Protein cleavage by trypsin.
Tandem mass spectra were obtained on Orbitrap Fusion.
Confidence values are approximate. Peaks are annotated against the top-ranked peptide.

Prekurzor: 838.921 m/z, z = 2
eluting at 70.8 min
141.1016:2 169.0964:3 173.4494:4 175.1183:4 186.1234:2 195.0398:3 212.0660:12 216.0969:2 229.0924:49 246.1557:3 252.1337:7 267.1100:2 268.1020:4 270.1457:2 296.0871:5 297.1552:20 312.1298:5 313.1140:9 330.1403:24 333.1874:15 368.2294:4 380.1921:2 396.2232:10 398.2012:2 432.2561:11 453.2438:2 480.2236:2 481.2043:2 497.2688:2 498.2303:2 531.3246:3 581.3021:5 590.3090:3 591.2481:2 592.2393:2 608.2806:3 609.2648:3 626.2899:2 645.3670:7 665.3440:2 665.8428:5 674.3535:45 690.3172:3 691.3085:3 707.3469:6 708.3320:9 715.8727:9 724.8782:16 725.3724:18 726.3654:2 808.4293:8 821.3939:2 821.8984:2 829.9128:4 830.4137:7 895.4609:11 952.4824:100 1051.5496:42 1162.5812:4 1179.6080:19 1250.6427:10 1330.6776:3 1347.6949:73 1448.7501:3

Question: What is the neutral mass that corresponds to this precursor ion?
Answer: The value is 1675.827 Da, the product of (m/z − 1.00728) and 2.

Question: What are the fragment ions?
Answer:
175.1183 y(1)+ +R
246.1557 y(2)+ +A
333.1874 y(3)+ +S
432.2561 y(4)+ +V
531.3246 y(5)+ +V
645.3670 y(6)+ +N
808.4293 y(7)+ +Y
895.4609 y(8)+ +S
952.4824 y(9)+ +G
1051.5496 y(10)+ +V
1179.6080 y(11)+ +Q
590.3090 y(11)++
1250.6427 y(12)+ +A
1347.6949 y(13)+ +P
674.3535 y(13)++
1448.7501 y(14)+ +T
724.8782 y(14)++
229.0924 b(2)+ +NN
330.1403 b(3)+ +T
498.2303 b(5)+ +PA
626.2899 b(6)+ +Q
1162.5812 y(11)-NH3+
581.3021 y(11)-H2O++
1330.6776 y(13)-NH3+
665.3440 y(13)-H2O++
665.8428 y(13)-NH3++
715.8727 y(14)-H2O++
212.0660 b(2)-NH3+
312.1298 b(3)-H2O+
313.1140 b(3)-NH3+
480.2236 b(5)-H2O+
481.2043 b(5)-NH3+
608.2806 b(6)-H2O+
609.2648 b(6)-NH3+
707.3469 b(7)-H2O+
708.3320 b(7)-NH3+
829.9128 parent-H2O++
830.4137 parent-NH3++
141.1016 int PA-CO
169.0964 int PA
216.0969 int NT
252.1337 int TPA-H2O
270.1457 int TPA
297.1552 int PAQ
396.2232 int PAQV
398.2012 int TPAQ
453.2438 int PAQVG

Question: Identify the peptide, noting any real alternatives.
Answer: NNTPAQVGSYNVVSAR 0.99